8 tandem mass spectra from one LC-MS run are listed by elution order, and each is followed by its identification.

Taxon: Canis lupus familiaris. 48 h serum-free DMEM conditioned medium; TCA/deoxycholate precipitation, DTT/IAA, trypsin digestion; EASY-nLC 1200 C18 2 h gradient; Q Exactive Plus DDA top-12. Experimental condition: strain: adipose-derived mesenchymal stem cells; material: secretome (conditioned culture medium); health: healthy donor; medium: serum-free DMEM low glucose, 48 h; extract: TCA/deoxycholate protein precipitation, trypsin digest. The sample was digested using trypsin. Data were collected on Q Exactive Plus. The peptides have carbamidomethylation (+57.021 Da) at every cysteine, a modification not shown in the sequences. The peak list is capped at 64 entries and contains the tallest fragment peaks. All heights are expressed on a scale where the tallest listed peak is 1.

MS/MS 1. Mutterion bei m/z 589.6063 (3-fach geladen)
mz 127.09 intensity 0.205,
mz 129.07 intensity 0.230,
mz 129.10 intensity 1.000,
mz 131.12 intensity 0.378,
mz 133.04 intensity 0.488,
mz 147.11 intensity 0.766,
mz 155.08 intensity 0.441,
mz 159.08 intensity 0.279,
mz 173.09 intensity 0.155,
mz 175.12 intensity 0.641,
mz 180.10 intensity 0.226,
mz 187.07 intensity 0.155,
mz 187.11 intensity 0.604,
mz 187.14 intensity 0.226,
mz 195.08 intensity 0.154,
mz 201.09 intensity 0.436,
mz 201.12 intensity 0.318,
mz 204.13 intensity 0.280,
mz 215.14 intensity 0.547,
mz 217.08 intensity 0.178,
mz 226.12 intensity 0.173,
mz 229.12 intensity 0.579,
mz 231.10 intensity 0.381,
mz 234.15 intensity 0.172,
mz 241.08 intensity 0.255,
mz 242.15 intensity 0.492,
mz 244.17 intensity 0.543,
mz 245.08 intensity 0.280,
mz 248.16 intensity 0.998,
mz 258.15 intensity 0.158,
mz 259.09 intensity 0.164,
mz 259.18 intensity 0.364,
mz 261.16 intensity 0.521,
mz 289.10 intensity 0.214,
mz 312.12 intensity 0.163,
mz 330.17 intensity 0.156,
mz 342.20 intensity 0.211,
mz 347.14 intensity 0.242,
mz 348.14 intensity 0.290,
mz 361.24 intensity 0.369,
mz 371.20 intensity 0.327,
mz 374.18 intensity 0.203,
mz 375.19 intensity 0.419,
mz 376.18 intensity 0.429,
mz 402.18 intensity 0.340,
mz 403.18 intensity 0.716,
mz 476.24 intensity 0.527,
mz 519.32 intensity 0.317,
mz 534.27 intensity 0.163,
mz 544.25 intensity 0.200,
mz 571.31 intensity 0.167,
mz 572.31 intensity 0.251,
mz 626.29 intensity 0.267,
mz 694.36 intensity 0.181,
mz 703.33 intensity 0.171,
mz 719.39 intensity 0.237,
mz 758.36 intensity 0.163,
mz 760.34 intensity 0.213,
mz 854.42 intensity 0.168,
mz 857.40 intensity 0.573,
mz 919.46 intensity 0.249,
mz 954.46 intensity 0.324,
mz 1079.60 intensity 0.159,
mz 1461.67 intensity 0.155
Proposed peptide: GEPGSAGAQGPPGPSGEEGK at M+1
Estimated probability: 0.90
PTMs: none | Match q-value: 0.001 | Protein's organism: Canis lupus
Explained peaks:
129.10 → y1-18
147.11 → y1
159.08 → a2
187.07 → b2
187.11 → y2-17
204.13 → y2
703.33 → y7
760.34 → y8
857.40 → y9
954.46 → y10

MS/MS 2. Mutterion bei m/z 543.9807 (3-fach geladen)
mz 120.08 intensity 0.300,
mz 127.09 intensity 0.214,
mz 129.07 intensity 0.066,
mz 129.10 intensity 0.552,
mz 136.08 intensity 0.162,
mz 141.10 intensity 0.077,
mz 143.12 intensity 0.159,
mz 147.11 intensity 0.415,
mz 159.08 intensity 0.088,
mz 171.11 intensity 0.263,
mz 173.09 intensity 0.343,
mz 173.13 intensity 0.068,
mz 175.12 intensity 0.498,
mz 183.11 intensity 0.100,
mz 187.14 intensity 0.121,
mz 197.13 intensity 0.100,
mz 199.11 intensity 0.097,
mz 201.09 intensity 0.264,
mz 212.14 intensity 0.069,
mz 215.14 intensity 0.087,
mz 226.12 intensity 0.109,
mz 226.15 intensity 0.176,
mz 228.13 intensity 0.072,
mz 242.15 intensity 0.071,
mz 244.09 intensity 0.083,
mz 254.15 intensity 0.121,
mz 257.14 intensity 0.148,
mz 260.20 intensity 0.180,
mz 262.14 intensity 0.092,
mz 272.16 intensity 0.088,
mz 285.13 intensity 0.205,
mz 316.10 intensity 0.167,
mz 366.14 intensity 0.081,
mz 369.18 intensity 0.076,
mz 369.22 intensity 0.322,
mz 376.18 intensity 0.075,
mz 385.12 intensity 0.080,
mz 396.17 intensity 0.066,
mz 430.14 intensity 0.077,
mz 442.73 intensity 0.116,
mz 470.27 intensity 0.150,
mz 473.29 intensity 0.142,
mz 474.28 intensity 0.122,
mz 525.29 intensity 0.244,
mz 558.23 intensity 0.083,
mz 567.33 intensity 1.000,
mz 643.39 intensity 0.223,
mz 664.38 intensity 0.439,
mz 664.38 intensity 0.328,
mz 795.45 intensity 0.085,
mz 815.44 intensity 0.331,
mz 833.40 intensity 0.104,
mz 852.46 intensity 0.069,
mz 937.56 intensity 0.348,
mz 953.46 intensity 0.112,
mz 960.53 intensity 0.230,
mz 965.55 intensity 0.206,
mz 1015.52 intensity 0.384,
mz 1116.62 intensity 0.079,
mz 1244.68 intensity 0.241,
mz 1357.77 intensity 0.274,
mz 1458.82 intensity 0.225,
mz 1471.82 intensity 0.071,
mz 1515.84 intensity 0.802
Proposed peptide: LGTLQRPGAAPPTPPR at M+1
Estimated probability: 0.99
PTMs: none | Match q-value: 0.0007
Explained peaks:
129.07 → internal GA
143.12 → a2
159.08 → internal GT
171.11 → b2
175.12 → y1
187.14 → internal TL-28
197.13 → internal TL-18
199.11 → internal PT
215.14 → internal TL
226.12 → internal PGA
242.15 → internal LQ
254.15 → b3-18
369.22 → y3
470.27 → y4
474.28 → b10-18^2
567.33 → y5
664.38 → y6
937.56 → a10
960.53 → y10
965.55 → b10
1116.62 → y11
1244.68 → y12
1458.82 → y14
1515.84 → y15

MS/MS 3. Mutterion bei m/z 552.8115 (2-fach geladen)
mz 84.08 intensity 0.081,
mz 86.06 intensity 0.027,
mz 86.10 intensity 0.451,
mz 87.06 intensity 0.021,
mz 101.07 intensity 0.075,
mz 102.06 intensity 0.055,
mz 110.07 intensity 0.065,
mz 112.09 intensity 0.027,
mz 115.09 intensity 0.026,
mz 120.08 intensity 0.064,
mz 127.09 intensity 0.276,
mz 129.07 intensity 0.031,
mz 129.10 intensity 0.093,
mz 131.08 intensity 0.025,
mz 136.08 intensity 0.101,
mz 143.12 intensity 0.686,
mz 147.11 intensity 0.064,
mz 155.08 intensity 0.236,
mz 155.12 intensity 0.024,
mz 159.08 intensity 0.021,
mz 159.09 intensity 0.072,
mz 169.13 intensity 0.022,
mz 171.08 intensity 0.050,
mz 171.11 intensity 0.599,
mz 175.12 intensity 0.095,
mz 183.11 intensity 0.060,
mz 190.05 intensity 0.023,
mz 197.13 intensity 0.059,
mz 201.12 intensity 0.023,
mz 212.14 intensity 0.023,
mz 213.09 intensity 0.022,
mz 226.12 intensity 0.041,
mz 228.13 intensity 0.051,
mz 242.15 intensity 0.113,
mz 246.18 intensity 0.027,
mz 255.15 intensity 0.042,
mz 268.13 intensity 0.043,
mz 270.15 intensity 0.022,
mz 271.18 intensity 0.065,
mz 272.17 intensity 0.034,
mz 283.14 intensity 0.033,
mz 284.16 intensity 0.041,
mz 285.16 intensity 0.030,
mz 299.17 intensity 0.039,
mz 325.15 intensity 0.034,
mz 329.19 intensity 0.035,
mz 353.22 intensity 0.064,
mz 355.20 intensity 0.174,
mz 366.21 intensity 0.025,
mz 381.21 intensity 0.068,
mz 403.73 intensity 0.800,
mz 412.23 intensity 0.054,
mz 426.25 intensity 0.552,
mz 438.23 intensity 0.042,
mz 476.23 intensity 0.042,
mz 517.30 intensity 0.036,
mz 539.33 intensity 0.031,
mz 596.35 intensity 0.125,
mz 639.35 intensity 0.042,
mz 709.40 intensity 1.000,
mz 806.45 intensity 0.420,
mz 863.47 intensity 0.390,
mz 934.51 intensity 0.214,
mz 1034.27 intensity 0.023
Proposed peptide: GLAGPP[Oxidation]GIPGPR
Estimated probability: 0.90
PTMs: oxidation on P6 | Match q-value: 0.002 | Protein's organism: Canis lupus
Explained peaks:
86.10 → L/I immonium
101.07 → internal AG-28
112.09 → R-17 immonium
127.09 → internal GP-28
129.07 → internal AG
143.12 → a2
155.08 → internal GP
171.08 → internal P[Oxidation]G
171.11 → b2
175.12 → y1
226.12 → internal AGP
242.15 → b3
255.15 → y2-17
268.13 → internal GPP[Oxidation]
271.18 → a4
272.17 → y2
284.16 → internal P[Oxidation]GI
299.17 → b4
325.15 → internal GPP[Oxidation]G
329.19 → y3
355.20 → y7^2
381.21 → internal PP[Oxidation]GI
403.73 → y8^2
426.25 → y4
438.23 → internal P[Oxidation]GIPG
539.33 → y5
596.35 → y6
709.40 → y7
806.45 → y8
863.47 → y9
934.51 → y10

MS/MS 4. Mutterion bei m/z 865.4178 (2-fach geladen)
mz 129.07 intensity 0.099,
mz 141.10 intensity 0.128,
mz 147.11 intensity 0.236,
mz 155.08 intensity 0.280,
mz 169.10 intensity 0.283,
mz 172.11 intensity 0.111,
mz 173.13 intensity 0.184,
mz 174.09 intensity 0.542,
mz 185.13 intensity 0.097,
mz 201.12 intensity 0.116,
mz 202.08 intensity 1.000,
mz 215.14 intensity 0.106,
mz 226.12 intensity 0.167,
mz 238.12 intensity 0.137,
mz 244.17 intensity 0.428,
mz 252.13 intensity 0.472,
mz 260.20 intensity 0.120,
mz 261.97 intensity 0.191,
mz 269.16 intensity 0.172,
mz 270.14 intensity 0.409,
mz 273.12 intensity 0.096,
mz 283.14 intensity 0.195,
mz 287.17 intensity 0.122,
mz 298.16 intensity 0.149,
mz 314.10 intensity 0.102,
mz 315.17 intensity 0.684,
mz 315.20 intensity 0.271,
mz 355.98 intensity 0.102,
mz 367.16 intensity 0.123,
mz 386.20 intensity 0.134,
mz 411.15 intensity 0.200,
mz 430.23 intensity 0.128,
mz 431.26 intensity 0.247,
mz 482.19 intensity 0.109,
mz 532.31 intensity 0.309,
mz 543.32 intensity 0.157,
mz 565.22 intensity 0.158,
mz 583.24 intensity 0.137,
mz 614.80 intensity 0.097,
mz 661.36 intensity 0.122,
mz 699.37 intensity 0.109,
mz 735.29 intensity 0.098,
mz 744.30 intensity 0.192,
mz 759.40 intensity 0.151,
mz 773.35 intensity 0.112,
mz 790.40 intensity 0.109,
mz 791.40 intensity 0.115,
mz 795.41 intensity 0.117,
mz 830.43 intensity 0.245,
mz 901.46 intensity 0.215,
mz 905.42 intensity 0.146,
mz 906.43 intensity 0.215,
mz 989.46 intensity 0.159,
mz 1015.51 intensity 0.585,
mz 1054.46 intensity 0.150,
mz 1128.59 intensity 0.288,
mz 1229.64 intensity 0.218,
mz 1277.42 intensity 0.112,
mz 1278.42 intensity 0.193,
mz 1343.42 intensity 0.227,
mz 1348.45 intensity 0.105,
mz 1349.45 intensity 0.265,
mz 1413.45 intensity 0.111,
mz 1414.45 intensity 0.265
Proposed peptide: ESDPATINAATDLDAPK at M+1
Estimated probability: 0.99
PTMs: none | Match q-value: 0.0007 | Protein's organism: Canis lupus
Explained peaks:
147.11 → y1
244.17 → y2
252.13 → internal PAT-18
270.14 → internal PAT
314.10 → b3-18
315.20 → y3
411.15 → b4-18
430.23 → y4
482.19 → b5-18
543.32 → y5
583.24 → b6-18
699.37 → y14^2
759.40 → y7
791.40 → y16-18^2
830.43 → y8
901.46 → y9
1015.51 → y10
1054.46 → b11-17
1128.59 → y11
1229.64 → y12

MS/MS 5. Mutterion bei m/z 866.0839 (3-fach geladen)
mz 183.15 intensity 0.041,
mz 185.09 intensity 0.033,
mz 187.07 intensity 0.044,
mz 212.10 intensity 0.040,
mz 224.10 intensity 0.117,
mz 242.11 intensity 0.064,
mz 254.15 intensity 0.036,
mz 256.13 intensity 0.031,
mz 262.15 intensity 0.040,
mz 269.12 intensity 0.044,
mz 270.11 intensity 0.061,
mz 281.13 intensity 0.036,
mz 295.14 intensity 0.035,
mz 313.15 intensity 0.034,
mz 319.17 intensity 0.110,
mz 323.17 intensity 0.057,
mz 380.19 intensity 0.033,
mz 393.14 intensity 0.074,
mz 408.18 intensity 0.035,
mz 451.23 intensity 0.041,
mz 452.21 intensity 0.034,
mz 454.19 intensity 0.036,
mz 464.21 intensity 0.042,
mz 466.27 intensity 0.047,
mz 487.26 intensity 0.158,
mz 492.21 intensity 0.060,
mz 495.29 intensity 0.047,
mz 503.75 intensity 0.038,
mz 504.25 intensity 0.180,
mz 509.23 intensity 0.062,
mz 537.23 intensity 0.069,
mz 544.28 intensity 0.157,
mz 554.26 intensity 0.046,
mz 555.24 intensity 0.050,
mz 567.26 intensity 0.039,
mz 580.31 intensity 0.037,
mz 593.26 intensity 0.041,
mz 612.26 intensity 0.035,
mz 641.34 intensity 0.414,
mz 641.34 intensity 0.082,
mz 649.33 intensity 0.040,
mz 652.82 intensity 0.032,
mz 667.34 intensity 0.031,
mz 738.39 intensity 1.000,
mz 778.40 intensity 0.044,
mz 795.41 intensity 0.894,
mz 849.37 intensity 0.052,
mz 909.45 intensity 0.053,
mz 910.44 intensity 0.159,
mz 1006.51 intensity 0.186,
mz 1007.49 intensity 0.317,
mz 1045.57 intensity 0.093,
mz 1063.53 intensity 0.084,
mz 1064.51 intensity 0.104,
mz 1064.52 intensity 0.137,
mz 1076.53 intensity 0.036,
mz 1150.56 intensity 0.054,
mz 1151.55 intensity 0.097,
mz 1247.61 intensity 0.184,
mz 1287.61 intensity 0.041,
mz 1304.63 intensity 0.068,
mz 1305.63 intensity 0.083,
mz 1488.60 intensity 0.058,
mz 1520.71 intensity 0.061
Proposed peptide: GEN[Deamidated]GPVGPTGPIGSAGPSGPNGPPGPAGSR
Estimated probability: 0.85
PTMs: deamidation on N3 | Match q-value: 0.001 | Protein's organism: Canis lupus
Explained peaks:
185.09 → internal PS
187.07 → b2
212.10 → internal PN
224.10 → internal GPS-18
242.11 → internal GPS
254.15 → internal GPV
256.13 → internal GPT
262.15 → y2
269.12 → internal GPN
270.11 → internal N[Deamidated]GP
313.15 → internal GPTG
319.17 → y3
323.17 → internal PGPA
380.19 → internal PGPAG
466.27 → internal PTGPI
487.26 → y5
503.75 → y11^2
537.23 → b6-18
544.28 → y6
555.24 → b6
612.26 → b7
641.34 → y7
652.82 → y15^2
738.39 → y8
795.41 → y9
849.37 → b10-18
909.45 → y10
1006.51 → y11
1063.53 → y12
1150.56 → y13
1247.61 → y14
1287.61 → y15-17
1304.63 → y15
1305.63 → y15 13C

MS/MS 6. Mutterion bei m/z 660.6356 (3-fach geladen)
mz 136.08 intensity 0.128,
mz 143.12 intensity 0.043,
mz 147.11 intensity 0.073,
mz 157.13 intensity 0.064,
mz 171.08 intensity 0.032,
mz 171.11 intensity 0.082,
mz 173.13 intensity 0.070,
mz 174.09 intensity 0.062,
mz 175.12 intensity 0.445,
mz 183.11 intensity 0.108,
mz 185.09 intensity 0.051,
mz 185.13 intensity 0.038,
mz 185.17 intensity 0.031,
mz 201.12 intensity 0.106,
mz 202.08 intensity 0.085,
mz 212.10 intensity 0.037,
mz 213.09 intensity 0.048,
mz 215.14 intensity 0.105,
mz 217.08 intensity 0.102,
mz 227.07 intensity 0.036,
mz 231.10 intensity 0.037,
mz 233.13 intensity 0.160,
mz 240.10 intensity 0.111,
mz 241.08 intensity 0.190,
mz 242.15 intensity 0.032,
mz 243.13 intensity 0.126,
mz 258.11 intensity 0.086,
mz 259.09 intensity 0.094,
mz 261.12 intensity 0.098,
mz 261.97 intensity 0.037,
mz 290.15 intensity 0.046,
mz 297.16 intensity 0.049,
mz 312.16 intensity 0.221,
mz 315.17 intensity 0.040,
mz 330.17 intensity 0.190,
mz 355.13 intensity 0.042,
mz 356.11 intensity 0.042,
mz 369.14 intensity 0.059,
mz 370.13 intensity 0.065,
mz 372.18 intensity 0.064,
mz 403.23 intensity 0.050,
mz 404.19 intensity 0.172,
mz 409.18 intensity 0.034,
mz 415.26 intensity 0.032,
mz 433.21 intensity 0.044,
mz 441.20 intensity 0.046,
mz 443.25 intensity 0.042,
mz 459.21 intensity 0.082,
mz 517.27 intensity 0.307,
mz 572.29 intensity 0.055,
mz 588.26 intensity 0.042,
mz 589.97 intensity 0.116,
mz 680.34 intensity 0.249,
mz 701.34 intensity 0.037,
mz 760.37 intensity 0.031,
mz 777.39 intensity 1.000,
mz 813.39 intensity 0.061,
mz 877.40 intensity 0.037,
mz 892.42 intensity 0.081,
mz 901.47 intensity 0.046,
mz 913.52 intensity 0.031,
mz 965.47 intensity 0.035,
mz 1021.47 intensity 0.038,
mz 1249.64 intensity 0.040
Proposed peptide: ISEIEEEQEDPYLNDR at M+1
Estimated probability: 0.99
PTMs: none | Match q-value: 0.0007 | Protein's organism: Canis lupus
Explained peaks:
136.08 → Y immonium
173.13 → a2
175.12 → y1
183.11 → b2-18
185.09 → internal DP-28
201.12 → b2
213.09 → internal DP
215.14 → internal EI-28
217.08 → internal SE
231.10 → internal EE-28
233.13 → internal PY-28
240.10 → internal EQ-18
241.08 → internal EE-18
243.13 → internal EI
258.11 → internal EQ
259.09 → internal EE
261.12 → internal PY
290.15 → y2
312.16 → b3-18
330.17 → b3
372.18 → internal EIE
404.19 → y3
415.26 → a4
443.25 → b4
459.21 → internal SEIE
517.27 → y4
572.29 → b5
680.34 → y5
701.34 → b6
777.39 → y6
892.42 → y7

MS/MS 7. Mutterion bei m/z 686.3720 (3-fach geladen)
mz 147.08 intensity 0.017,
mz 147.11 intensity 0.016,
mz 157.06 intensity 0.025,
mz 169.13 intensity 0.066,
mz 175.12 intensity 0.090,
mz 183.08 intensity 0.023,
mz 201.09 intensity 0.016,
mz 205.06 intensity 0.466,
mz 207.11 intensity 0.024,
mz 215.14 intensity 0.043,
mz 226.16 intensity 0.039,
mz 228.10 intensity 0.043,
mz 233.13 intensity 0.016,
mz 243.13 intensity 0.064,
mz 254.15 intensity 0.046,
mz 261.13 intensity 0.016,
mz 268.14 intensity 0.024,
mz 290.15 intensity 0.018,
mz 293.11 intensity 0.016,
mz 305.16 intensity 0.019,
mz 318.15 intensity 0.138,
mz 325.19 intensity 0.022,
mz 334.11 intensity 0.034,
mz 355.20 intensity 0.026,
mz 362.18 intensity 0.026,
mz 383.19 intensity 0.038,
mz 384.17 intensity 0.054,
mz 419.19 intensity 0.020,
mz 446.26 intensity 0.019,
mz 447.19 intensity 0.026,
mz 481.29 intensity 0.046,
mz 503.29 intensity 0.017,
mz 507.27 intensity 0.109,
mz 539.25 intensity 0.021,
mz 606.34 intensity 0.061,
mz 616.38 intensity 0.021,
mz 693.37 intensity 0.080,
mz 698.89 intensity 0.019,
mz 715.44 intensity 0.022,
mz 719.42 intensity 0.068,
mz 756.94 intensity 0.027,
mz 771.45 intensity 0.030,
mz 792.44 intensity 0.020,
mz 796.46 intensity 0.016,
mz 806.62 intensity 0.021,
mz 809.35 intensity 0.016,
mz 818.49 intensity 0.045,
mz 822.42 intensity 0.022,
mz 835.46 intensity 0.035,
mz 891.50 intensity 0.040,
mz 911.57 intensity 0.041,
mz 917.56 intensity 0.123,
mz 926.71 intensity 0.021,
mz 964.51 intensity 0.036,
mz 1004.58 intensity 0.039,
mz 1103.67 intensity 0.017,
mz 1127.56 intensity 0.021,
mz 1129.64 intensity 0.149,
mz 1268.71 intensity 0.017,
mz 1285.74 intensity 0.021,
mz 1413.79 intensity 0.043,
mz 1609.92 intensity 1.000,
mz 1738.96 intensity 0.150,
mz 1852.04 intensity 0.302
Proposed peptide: GM[Oxidation]LEPVQRPDVVLVGAGFR at M+1
Estimated probability: 0.99
PTMs: oxidation on M2 | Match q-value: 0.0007
Explained peaks:
175.12 → y1
205.06 → b2
215.14 → internal LE-28
233.13 → internal M[Oxidation]L-28
243.13 → internal LE
254.15 → b3-64
261.13 → internal M[Oxidation]L
290.15 → a3
305.16 → y2-17
318.15 → b3
325.19 → internal PVQ
362.18 → y3-17
383.19 → b4-64
419.19 → a4
447.19 → b4
481.29 → internal PVQR
507.27 → y5
606.34 → y6
693.37 → internal PVQRPD
698.89 → y13-17^2
719.42 → y7
756.94 → y14^2
796.46 → y15-18^2
818.49 → y8
917.56 → y9
1129.64 → y11
1268.71 → y12-17
1285.74 → y12
1413.79 → y13
1609.92 → y15
1738.96 → y16
1852.04 → y17

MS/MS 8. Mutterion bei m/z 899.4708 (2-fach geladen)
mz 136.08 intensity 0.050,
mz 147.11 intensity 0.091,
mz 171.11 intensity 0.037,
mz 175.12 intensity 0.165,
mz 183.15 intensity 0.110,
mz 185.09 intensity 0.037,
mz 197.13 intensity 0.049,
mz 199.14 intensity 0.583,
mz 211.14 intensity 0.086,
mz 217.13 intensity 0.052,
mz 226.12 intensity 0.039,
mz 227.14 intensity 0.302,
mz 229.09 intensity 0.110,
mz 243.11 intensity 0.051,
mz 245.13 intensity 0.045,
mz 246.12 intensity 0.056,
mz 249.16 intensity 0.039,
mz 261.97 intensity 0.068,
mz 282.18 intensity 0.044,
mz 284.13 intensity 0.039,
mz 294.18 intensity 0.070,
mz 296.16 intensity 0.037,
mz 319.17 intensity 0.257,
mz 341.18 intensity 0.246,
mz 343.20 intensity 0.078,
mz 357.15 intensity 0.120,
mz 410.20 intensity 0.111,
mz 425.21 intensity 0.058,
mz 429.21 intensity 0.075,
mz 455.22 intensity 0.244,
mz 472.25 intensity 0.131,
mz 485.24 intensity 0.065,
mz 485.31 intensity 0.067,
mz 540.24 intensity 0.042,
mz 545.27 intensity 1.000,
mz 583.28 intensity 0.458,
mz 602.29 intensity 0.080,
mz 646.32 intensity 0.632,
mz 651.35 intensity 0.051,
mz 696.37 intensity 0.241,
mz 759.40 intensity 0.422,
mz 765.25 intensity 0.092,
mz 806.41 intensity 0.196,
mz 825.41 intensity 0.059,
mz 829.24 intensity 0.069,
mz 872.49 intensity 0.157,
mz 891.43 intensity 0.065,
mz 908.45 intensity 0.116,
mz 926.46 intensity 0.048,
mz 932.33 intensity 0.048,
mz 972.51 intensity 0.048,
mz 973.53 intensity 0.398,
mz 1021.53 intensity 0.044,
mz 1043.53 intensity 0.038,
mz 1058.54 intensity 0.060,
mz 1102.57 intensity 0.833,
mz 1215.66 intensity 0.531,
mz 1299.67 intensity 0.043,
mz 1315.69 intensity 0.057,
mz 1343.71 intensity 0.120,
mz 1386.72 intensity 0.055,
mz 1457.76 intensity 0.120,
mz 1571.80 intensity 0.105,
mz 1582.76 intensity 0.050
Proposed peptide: [Delta:H(2)C(2)]-SLNNQIETLLTPEGSR
Estimated probability: 0.90
PTMs: an acetaldehyde adduct on the N-terminus | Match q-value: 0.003 | Protein's organism: Canis lupus
Explained peaks:
175.12 → y1
199.14 → a2
227.14 → b2
229.09 → internal NN
243.11 → internal NQ
284.13 → internal PEG
319.17 → y3
341.18 → b3
357.15 → internal NNQ
455.22 → b4
485.24 → internal NQIE
545.27 → y5
583.28 → b5
646.32 → y6
696.37 → b6
759.40 → y7
825.41 → b7
872.49 → y8
908.45 → b8-18
926.46 → b8
973.53 → y9
1021.53 → b9-18
1102.57 → y10
1215.66 → y11
1343.71 → y12
1457.76 → y13
1571.80 → y14